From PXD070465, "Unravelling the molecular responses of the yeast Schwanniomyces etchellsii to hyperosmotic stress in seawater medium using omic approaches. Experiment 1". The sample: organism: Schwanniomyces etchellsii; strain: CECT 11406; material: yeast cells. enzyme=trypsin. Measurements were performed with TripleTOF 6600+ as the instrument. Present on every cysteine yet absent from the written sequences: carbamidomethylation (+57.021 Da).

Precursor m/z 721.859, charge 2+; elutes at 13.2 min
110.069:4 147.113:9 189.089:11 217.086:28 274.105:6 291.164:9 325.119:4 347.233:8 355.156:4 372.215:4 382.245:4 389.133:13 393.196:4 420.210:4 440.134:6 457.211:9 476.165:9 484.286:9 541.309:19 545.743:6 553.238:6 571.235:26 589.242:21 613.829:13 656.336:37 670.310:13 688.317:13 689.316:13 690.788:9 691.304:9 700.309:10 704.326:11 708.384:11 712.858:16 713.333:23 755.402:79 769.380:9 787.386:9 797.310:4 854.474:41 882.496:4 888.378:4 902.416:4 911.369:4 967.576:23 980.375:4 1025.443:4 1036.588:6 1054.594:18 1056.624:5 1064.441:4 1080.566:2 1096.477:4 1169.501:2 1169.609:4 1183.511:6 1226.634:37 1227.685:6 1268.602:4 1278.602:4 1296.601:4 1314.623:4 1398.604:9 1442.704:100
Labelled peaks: 147.113 = y1 +K; 347.233 = y3 +SI; 484.286 = y4 +H; 541.309 = y5 +G; 656.336 = y6 +D; 755.402 = y7 +V; 854.474 = y8 +V; 967.576 = y9 +L; 1054.594 = y10 +S; 1169.609 = y11 +D; 1226.634 = y12 +G; 613.829 = y12(2+); 217.086 = b2 +SE; 274.105 = b3 +G; 389.133 = b4 +D; 476.165 = b5 +S; 589.242 = b6 +L; 688.317 = b7 +V; 787.386 = b8 +V; 902.416 = b9 +D; 1096.477 = b11 +GH; 1183.511 = b12 +S; 1296.601 = b13 +I; 1036.588 = y10-H2O; 571.235 = b6-H2O; 670.310 = b7-H2O; 769.380 = b8-H2O; 1278.602 = b13-H2O; 189.089 = a2; 712.858 = p-H2O(2+); 713.333 = p-NH3(2+); 1442.704 = p; 110.069 = imm. H
Peptide: SEGDSLVVDGHSIK
Certainty: 99%
Lower-ranked matches: nothing close
Modifications: none
Formula: C60H99N17O24
Theoretical neutral mass: 1441.7049 Da
Share of listed intensity explained: 77%
Backbone bonds with an ion: 12 of 13